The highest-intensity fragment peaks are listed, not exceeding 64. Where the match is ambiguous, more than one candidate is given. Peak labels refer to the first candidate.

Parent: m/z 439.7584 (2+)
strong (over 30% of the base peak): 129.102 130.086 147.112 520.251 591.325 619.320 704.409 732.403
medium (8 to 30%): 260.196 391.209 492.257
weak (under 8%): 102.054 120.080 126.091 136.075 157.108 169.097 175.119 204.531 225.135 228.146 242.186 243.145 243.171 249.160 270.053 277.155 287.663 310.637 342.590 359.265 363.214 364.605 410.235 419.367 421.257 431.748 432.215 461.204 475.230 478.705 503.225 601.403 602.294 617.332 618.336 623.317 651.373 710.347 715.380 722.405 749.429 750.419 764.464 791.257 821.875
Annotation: E immonium at 102.054 | y1-18 at 129.102 | y1-17 at 130.086 | Y immonium at 136.075 | y1 at 147.112 | b2 at 228.146 | y2-18 at 242.186 | y2-17 at 243.171 | y2 at 260.196 | y3 at 359.265 | a3 at 363.214 | b3 at 391.209 | a4 at 492.257 | b4-17 at 503.225 | b4 at 520.251 | a5 at 591.325 | b5-17 at 602.294 | b5 at 619.320 | y5 at 651.373 | a6 at 704.409 | b6-17 at 715.380 | y6 at 722.405 | b6 at 732.403
First choice: RAYEVLK, 99%
Mods: none
Chemical formula: C40H67N11O11
Calculated monoisotopic mass: 877.5022 Da
Explained intensity: 87%
Backbone bonds with an ion: 6 of 6
Species: Flavobacterium johnsoniae
Residues whose order the peaks leave open: none

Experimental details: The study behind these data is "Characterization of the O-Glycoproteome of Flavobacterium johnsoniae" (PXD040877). Sample origin: Flavobacterium johnsoniae UW101. Experimental condition: strain: UW101; extract: SDS-PAGE gel bands, trypsin digest. Proteins were subjected to digestion with trypsin. Analysis was carried out on Orbitrap Fusion Lumos.